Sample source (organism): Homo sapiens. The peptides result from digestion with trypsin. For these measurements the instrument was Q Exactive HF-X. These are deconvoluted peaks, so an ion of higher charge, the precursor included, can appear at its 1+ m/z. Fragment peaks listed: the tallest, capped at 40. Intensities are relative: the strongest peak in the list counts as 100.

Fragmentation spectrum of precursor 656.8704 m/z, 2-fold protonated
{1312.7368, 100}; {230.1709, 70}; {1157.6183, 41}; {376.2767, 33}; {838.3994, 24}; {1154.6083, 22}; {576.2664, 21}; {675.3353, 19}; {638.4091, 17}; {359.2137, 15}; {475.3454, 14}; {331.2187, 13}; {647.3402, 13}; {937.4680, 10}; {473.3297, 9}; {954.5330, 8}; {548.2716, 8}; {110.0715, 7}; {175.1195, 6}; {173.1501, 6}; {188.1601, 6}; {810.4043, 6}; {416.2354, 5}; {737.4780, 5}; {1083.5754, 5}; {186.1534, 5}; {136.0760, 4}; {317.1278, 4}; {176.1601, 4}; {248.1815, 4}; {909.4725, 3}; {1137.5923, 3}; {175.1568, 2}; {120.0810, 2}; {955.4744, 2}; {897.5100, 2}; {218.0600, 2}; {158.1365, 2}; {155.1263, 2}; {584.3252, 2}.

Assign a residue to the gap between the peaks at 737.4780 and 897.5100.
The two peaks differ by 160.0320; this matches cysteine (C) with carbamidomethylation, residue mass 160.0306.

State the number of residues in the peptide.
Its length is 7 residues.

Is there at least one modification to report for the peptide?
Yes, it has a TMT 6/10/11-plex tag on the N-terminus, carbamidomethylation on C3 and a TMT 6/10/11-plex tag on K7.

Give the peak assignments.
m/z 136.0760: imm Y
m/z 230.1709: tag ion
m/z 317.1278: internal-GC[Carbamidomethyl]V
m/z 331.2187: a1
m/z 359.2137: b1
m/z 376.2767: y1
m/z 416.2354: b2
m/z 475.3454: y2
m/z 548.2716: a3
m/z 576.2664: b3
m/z 638.4091: y3
m/z 647.3402: a4
m/z 675.3353: b4
m/z 737.4780: y4
m/z 810.4043: a5
m/z 838.3994: b5
m/z 897.5100: y5
m/z 909.4725: a6
m/z 937.4680: b6
m/z 954.5330: y6
m/z 1312.7368: precursor

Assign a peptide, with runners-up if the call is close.
[TMT6plex]-EGC[Carbamidomethyl]VYVK[TMT6plex] - 99%

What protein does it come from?
Inner nuclear membrane protein Man1 (LEMD3, Q9Y2U8), residues 831 to 837.

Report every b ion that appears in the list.
b1, b2, b3, b4, b5 and b6.

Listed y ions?
y1, y2, y3, y4, y5 and y6.